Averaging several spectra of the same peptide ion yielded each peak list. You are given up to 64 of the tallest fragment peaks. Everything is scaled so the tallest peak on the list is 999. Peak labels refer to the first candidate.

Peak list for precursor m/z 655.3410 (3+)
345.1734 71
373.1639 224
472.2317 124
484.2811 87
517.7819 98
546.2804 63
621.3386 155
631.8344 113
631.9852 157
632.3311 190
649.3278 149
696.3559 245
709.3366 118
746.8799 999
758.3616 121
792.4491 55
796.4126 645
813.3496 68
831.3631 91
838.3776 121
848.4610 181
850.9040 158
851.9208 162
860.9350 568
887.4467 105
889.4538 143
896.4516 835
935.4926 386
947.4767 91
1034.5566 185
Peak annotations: y4 = 484.2811 | y5 = 621.3386 | y8 = 848.4610 | y9 = 935.4926 | y10 = 1034.5566 | y10²⁺ = 517.7819 | y12²⁺ = 631.8344 | y13²⁺ = 696.3559 | y14²⁺ = 746.8799 | y15²⁺ = 796.4126 | y16²⁺ = 860.9350 | y17²⁺ = 896.4516 | b4 = 373.1639 | b5 = 472.2317 | b8 = 831.3631 | y16-H2O²⁺ = 851.9208 | y17-H2O²⁺ = 887.4467 | b8-H2O = 813.3496 | a4 = 345.1734 | parent-H2O³⁺ = 649.3278
Proposed sequence: ATAEVTEEVVSGAVHHSLK
Estimated confidence: almost certain, 99%
Calculated mass: 1963.0011 Da | Backbone bonds with an ion: 12 of 18 | Order not fixed by the main ion series: A1-T2, G12-V14, H16-K19

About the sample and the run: Sample origin: Zea mays. Method used for fragmentation: CID.